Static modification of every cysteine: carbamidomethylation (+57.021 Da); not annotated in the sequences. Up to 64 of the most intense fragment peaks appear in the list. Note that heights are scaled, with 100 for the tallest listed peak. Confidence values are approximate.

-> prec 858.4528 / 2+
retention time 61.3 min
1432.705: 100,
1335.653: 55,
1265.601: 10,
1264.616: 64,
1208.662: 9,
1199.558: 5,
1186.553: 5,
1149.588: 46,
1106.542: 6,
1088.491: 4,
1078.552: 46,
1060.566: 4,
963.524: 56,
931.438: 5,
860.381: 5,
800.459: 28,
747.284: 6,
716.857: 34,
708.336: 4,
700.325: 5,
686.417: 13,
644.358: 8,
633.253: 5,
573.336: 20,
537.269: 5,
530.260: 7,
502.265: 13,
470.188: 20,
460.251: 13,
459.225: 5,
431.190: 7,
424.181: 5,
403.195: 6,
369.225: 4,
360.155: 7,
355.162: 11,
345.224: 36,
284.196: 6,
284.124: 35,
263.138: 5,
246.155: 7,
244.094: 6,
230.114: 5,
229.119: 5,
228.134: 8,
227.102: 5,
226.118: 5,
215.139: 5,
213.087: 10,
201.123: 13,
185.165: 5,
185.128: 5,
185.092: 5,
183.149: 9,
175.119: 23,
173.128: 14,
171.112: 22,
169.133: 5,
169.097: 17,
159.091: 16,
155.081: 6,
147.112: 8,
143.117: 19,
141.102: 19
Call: GLLPADADYNLLDVAR (99%)
Calculated monoisotopic mass: 1714.8890 Da
Precursor error: +1.2 ppm
Bond coverage: 14 of 15
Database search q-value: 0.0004
Neutral mass: 1714.891 Da
Fragment ions: 141.102 = int PA-CO, 143.117 = a2+, 169.097 = int PA, 171.112 = b2+, 175.119 = y1+, 201.123 = int LD-CO, 228.134 = int NL, 229.119 = int LD, 246.155 = y2+, 284.124 = int PAD, 284.196 = b3+, 345.224 = y3+, 355.162 = int PADA, 460.251 = y4+, 470.188 = int PADAD, 573.336 = y5+, 633.253 = int PADADY, 686.417 = y6+, 708.336 = y13-NH3++, 716.857 = y13++, 800.459 = y7+, 963.524 = y8+, 1078.552 = y9+, 1149.588 = y10+, 1264.616 = y11+, 1335.653 = y12+, 1432.705 = y13+

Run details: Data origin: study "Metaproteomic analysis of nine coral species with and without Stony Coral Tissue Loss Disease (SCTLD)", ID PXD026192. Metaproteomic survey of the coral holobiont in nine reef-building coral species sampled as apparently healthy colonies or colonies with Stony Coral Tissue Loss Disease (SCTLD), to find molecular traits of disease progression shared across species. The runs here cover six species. Coral skeleton with tissue was lysed in 5% SDS by brushing and tip sonication, then reduced (DTT), alkylated (CAA) and trypsin-digested on micro S-traps; label-free bottom-up LC-MS/MS on an Orbitrap Fusion Lumos. The sample: organism: Meandrina meandrites; material: coral nubbin (tissue with skeleton). Cleavage enzyme: trypsin. The instrument used was Orbitrap Fusion Lumos.